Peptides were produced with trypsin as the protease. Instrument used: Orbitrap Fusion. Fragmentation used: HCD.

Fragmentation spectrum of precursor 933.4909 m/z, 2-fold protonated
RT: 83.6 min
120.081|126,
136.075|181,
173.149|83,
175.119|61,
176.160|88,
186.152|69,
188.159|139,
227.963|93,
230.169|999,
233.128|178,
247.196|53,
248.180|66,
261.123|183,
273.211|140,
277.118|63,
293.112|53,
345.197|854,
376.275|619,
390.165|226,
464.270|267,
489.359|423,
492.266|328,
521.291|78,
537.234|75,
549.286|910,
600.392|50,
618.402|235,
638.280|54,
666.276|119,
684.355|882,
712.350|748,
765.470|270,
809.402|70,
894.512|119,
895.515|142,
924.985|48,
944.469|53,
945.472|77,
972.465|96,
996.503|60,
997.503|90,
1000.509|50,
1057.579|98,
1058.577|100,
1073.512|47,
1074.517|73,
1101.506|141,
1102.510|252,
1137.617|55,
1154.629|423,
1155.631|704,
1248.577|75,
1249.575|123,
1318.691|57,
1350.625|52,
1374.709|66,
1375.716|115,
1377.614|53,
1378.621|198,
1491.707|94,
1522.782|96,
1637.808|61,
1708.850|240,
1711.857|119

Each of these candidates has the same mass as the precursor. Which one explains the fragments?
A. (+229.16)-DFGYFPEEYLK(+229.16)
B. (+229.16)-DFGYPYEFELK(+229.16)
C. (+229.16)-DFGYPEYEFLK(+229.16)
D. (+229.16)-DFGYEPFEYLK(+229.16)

B ((+229.16)-DFGYPYEFELK(+229.16)).

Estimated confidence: confident
Fragment ions: Imm-F (120.08), Imm-Y (136.08), tag ion (230.17), YP-28 internal (233.13), YP internal (261.12), EF internal (277.12), YE internal (293.11), b(1) (345.20), y(1) (376.28), PYE internal (390.17), a(2) (464.27), y(2) (489.36), b(2) (492.27), a(3) (521.29), PYEF internal (537.23), b(3) (549.29), y(3)-18 (600.39), y(3) (618.40), PYEFE internal (666.28), a(4) (684.36), b(4) (712.35), y(4) (765.47), b(5) (809.40), y(5) (894.51), a(6) (944.47), b(6) (972.47), y(6) (1057.58), y(6) 13C (1058.58), a(7) (1073.51), b(7) (1101.51), y(7) (1154.63), b(8) (1248.58), y(9) (1374.71), b(9) (1377.61)